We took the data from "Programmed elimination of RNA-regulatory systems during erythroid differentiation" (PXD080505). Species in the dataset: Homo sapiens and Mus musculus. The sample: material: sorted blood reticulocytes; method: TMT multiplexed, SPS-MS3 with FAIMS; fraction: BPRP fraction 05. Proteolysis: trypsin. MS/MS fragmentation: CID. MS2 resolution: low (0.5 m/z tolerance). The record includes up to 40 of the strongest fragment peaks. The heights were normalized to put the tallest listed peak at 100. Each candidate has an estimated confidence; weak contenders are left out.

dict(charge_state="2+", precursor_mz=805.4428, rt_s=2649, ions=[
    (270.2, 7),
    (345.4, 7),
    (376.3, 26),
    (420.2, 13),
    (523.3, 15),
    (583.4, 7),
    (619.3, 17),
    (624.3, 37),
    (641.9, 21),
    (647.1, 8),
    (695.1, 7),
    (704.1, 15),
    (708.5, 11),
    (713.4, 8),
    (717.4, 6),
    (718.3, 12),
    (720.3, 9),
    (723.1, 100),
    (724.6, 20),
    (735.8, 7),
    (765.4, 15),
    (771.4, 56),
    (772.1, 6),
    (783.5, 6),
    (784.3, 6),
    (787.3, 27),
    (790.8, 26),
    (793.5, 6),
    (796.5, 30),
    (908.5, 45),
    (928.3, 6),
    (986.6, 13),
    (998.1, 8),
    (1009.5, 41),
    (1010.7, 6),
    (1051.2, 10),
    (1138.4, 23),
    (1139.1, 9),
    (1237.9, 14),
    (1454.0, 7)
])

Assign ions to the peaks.
y1+ +K(tmt): 376.3
y2+ +F: 523.3
y3+ +T: 624.3
y4+ +F: 771.4
y5+ +H: 908.5
y6+ +T: 1009.5
y7+ +E: 1138.4
y8+ +V: 1237.9
y8++: 619.3
b8++: 420.2
b9+ +F: 986.6
b6-H2O+: 583.4
a4+: 345.4
parent-H2O++: 796.5
y6+ isotope: 1010.7

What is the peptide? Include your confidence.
{"TTGIVETHFTFK(tmt)": "firm"}

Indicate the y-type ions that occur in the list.
y1, y2, y3, y4, y5, y6, y7 and y8.

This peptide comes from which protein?
Guanine nucleotide-binding protein G(i) subunit alpha-3 (GNAI3, P08754, Homo sapiens), residues 181 to 192; number of other genes with the same peptide: 6.

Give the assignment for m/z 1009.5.
The signal at m/z 1009.5 is annotated y6+: the last 6 residues (THFTFK), charge 1+.

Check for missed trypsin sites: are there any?
Missed cleavages: none.